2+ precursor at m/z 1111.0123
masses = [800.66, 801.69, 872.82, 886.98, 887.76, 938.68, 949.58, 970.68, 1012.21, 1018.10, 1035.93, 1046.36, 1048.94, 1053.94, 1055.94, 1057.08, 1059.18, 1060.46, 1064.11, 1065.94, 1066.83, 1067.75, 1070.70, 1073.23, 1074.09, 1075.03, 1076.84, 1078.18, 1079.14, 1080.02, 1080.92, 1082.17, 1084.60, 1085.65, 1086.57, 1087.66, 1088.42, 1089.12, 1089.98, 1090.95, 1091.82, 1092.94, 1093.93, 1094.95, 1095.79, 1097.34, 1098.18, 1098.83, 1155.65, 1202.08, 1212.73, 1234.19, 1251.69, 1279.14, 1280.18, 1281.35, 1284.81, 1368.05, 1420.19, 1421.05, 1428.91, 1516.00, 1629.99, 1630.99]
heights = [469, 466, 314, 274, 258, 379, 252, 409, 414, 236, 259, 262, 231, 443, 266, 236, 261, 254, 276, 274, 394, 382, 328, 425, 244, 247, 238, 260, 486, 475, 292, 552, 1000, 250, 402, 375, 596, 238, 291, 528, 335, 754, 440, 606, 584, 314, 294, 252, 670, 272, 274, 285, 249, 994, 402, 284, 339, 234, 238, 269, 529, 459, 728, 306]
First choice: VVFFVNSGSEANDM[+15.9949]AM[+15.9949]LMAR
Assignment confidence: 0.50
Other possibilities: VVFFVNSGSEANDM[+15.9949]AMLM[+15.9949]AR (confidence 0.25); VVFFVNSGSEANDMAM[+15.9949]LM[+15.9949]AR (confidence 0.15)
The site of the modification is ambiguous.
Peaks accounted for for the first candidate: [(1084.60, "y9"), (1629.99, "y15"), (1155.65, "y10"), (1428.91, "y13"), (1516.00, "y14"), (1012.21, "y18++"), (970.68, "y8"), (1066.83, "b10"), (938.68, "y17++"), (1284.81, "y11"), (1630.99, "y15 13C"), (1085.65, "y9 13C"), (1251.69, "b12")]

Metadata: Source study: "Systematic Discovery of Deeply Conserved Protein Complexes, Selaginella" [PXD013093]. Origin (species): Selaginella moellendorffii. Experimental condition: run type: fraction series; material: green tissue; extract: native protein extract, size exclusion chromatography; fraction: SEC fraction 20. Proteins were cut into peptides with trypsin. Data acquired on Orbitrap Fusion Lumos. Expect fragment mass errors of up to 0.5 m/z.